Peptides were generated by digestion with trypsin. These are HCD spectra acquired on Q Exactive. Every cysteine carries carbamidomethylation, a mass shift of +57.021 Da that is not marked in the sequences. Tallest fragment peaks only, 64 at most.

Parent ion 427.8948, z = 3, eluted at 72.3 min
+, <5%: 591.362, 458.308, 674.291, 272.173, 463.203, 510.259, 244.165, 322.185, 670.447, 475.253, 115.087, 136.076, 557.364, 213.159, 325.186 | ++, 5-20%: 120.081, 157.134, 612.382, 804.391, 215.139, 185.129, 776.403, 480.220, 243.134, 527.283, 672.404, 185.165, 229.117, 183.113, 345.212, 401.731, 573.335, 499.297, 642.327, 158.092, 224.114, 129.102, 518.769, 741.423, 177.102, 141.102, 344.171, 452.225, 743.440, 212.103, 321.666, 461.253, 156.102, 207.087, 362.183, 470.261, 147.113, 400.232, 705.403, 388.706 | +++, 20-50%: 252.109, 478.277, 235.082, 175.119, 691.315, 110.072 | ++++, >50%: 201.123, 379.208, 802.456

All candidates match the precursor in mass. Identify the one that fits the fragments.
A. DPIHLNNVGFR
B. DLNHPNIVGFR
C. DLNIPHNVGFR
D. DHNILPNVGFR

Best fit: B
The b and y ion matches total 5 for A, 14 for B, 8 for C and 8 for D.

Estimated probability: 99%
Interpreted peaks: a2 (201.123) | y3 (379.208) | y7 (802.456) | int NH (252.109) | y4 (478.277) | y1 (175.119) | b6 (691.315) | imm H (110.072) | imm F (120.081) | b7 (804.391) | a7 (776.403) | b4 (480.220) | y9^2+ (527.283) | int IV-CO (185.165) | b2 (229.117) | y7^2+ (401.731) | y1-NH3 (158.092) | int NH-CO (224.114) | y9-NH3^2+ (518.769) | a4 (452.225) | int PN (212.103) | y4-NH3 (461.253) | y3-NH3 (362.183) | y8^2+ (470.261) | y6 (705.403) | y5 (591.362) | b6-NH3 (674.291) | int NHPN (463.203) | y2 (322.185) | int IV (213.159) | int PNI (325.186)
Another precursor seems to contribute: LAVDAVLR [z=2] - b2 (185.129) | y4 (458.308) | y5 (573.335) | y6 (672.404) | y7 (743.440)